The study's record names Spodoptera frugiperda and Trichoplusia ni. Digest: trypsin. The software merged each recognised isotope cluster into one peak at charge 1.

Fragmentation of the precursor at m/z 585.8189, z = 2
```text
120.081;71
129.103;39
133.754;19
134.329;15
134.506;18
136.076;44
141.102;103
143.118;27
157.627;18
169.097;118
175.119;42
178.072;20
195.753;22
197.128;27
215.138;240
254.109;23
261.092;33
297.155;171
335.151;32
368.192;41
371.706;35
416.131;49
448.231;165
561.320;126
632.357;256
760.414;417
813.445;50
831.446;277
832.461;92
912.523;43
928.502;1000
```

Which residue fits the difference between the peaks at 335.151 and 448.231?
The distance between the peaks is 113.080, which fits the residue mass of leucine or isoleucine (L/I), 113.084.

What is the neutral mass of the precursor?
With 1.00728 as the proton mass, (m/z − 1.00728) × 2 = 1169.623 Da.

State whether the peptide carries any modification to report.
Yes, carbamidomethylation on C9.

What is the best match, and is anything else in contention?
#1 ELPAQAILC[Carbamidomethyl]R - 99%

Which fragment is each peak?
m/z 141.102: internal PA-CO
m/z 169.097: internal PA
m/z 175.119: y1
m/z 215.138: a2
m/z 297.155: internal PAQ
m/z 335.151: y2
m/z 368.192: internal PAQA
m/z 448.231: y3
m/z 561.320: y4
m/z 632.357: y5
m/z 760.414: y6
m/z 831.446: y7
m/z 928.502: y8

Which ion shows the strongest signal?
You are looking at y8 at m/z 928.502, which corresponds to the last 8 residues (PAQAILCR), charge 1+.

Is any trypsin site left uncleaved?
Zero missed sites.

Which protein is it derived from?
Tudor domain-containing protein 7 (LOC113496904, A0A7E5VUS5, Trichoplusia ni), residues 554 to 563.

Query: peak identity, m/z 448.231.
That peak, m/z 448.231, is y3: the last 3 residues (LCR), charge 1+.